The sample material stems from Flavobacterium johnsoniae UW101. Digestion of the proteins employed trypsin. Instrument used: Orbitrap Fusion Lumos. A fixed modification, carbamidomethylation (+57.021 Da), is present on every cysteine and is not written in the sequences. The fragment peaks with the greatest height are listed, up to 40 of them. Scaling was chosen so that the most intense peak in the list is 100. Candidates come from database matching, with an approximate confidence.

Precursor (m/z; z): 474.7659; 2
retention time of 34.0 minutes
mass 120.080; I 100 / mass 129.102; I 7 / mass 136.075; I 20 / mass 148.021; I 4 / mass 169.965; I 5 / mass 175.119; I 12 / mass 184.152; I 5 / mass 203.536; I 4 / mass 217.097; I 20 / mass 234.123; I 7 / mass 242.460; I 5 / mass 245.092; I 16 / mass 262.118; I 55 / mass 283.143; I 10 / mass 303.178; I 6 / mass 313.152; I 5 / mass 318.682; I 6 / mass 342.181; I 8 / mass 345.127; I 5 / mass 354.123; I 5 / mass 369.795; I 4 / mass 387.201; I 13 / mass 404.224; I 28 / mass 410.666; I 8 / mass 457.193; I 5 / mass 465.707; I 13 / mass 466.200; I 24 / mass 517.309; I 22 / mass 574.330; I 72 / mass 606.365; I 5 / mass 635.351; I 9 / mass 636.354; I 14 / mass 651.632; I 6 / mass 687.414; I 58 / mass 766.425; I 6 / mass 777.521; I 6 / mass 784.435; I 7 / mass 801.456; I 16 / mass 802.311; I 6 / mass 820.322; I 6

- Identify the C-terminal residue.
  R, that is, arginine.

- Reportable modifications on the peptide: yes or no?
  No, nothing to report.

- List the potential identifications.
  * FNLGITQR: 0.99

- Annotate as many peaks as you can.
  120.080: immonium F
175.119: y1
234.123: a2
245.092: b2-NH3
262.118: b2
303.178: y2
387.201: y3-NH3
404.224: y3
517.309: y4
574.330: y5
687.414: y6
784.435: y7-NH3
801.456: y7

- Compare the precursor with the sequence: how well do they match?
  Error in ppm: -1.7 (calculated m/z 474.7667).